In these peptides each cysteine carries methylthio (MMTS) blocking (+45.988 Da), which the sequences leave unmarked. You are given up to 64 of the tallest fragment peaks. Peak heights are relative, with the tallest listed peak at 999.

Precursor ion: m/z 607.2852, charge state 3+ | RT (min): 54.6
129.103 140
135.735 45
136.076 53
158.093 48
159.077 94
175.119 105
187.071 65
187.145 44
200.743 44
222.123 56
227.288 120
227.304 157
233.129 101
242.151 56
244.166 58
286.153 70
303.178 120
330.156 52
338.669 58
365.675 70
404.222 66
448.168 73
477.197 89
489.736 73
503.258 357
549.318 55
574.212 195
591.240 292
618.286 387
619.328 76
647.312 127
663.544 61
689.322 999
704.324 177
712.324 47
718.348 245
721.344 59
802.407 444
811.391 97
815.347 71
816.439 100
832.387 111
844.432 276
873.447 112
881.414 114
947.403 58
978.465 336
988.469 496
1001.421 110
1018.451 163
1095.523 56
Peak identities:
175.119,y1 +R
303.178,y2 +Q
503.258,y4 +AE
618.286,y5 +D
689.322,y6 +A
802.407,y7 +I
873.447,y8 +A
988.469,y9 +N[Deamidated]
477.197,b4
591.240,b5 +N
704.324,b6 +L
832.387,b7 +Q
947.403,b8 +N[Deamidated]
1018.451,b9 +A
158.093,y1-NH3
286.153,y2-NH3
574.212,b5-NH3
1001.421,b9-NH3
159.077,N[Deamidated]A-CO internal
187.071,N[Deamidated]A internal
242.151,LQ internal
448.168,CANL internal
Suggested sequence: KQCANLQN[Deamidated]AIADAEQR, firm
Modified residues: deamidation on N8; Chemical formula: C72H122N24O27S2; Theoretical neutral mass: 1818.8353 Da; Precursor error: -0.8 ppm; Intensity explained: 62%; Bonds covered: 11 of 15; Taxon: Homo sapiens; Residues the ladder does not order: K1-A4, A13-E14

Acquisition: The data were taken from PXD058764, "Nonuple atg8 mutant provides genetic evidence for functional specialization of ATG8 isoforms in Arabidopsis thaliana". The sample was prepared from Arabidopsis thaliana. Recorded for this sample: strain: Col-0; material: seedlings, 7-day-old; extract: streptavidin pull-down of biotinylated proteins, on-bead trypsin digest. Digestion of the proteins employed trypsin. MS/MS on Orbitrap Exploris 480, fragmentation by HCD.